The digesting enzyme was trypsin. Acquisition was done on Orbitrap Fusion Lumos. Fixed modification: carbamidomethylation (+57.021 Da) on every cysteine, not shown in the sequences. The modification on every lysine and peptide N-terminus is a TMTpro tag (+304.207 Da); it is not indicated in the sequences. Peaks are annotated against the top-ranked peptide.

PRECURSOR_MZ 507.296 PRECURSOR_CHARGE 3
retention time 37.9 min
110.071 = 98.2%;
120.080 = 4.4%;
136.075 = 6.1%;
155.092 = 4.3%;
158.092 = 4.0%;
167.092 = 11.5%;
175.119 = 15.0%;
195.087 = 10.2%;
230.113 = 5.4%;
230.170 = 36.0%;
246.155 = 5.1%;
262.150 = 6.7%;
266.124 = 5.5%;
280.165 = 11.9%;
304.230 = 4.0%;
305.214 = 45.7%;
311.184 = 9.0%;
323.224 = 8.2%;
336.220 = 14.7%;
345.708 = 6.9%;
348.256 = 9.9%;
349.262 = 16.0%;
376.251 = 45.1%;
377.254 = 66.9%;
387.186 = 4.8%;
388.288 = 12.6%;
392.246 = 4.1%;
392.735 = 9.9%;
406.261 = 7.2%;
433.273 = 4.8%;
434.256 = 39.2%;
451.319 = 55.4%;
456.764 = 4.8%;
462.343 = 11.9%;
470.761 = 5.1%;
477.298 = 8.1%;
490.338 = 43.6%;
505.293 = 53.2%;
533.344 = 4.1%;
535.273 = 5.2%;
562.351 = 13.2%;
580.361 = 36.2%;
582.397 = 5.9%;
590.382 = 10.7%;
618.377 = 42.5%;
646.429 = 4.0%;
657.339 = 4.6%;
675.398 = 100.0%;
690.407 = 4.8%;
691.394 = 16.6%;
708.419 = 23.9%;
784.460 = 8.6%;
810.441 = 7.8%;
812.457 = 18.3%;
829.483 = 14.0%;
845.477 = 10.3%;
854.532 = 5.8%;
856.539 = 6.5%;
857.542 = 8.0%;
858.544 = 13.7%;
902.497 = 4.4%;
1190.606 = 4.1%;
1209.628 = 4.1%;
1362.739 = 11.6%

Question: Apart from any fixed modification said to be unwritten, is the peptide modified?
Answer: No modifications to list.

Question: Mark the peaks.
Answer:
110.071	H immonium
167.092	GH-CO internal
195.087	GH internal
266.124	HQ internal
305.214	tag ion
345.708	y3-H2O^2
406.261	a1
434.256	b1
451.319	y1
470.761	b6^2
477.298	a2
505.293	b2
562.351	y2-H2O
580.361	y2
590.382	a3
618.377	b3
675.398	b4
690.407	y3-H2O
691.394	y3-NH3
708.419	y3
784.460	a5
812.457	b5
845.477	y4
902.497	y5

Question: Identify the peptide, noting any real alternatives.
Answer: EALGHQEK
Conf.: 99%

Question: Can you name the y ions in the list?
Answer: y1, y2, y3, y4 and y5.

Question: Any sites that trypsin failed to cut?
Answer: No missed cleavages.

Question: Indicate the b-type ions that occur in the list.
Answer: b1, b2, b3, b4, b5 and b6.